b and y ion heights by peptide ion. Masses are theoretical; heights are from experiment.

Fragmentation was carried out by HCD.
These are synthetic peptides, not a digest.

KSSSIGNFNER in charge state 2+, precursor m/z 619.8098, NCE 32
175.12 16 y1
216.13 12 b2
303.17 4 b3
304.16 3 y2
390.20 3 b4
418.20 5 y3
425.21 1 y7²⁺
503.28 6 b5
560.30 1 b6
565.27 8 y4
674.35 2 b7
679.32 10 y5
736.34 81 y6
849.42 23 y7
936.45 28 y8
1023.49 62 y9
1064.50 2 b10
1110.52 100 y10

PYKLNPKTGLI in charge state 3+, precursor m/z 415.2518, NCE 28
132.10 25 y1
245.19 100 y2
261.12 6 b2
302.21 5 y3
314.71 2 y6²⁺
389.22 3 b3
421.25 3 b7²⁺
492.32 3 y9²⁺
500.28 5 b9²⁺
502.30 7 b4
531.35 2 y5
556.83 10 b10²⁺
573.85 6 y10²⁺
616.35 7 b5
628.40 7 y6
713.40 2 b6
855.53 1 y8

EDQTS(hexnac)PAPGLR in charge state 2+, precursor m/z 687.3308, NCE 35
175.12 21 y1
245.08 2 b2
305.69 2 y6²⁺
345.22 1 y3
373.14 6 b3
442.28 39 y4
474.18 4 b4
513.31 5 y5
610.37 100 y6
900.48 5 y7
1001.53 2 y8

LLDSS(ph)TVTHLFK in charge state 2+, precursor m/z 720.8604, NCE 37
147.11 100 y1
227.18 99 b2
294.18 98 y2
342.20 52 b3
407.27 55 y3
429.23 8 b4
544.32 74 y4
645.37 100 y5
664.32 18 y11²⁺
744.44 32 y6
845.49 40 y7
1012.49 13 y8
1214.55 15 y10

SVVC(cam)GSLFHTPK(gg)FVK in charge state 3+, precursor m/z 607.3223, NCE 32
147.11 22 y1
187.11 62 b2
246.18 15 y2
286.18 10 b3
393.25 11 y3
659.37 14 y10²⁺
687.88 47 y11²⁺
732.44 54 y5
767.90 100 y12²⁺
817.43 67 y13²⁺
833.49 29 y6
970.55 33 y7
1117.62 24 y8
1374.75 8 y11

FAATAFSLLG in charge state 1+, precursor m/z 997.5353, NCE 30
189.12 13 y2
219.11 73 b2
290.15 54 b3
391.20 81 b4
462.23 100 b5
609.30 44 b6
696.34 24 b7
809.42 25 b8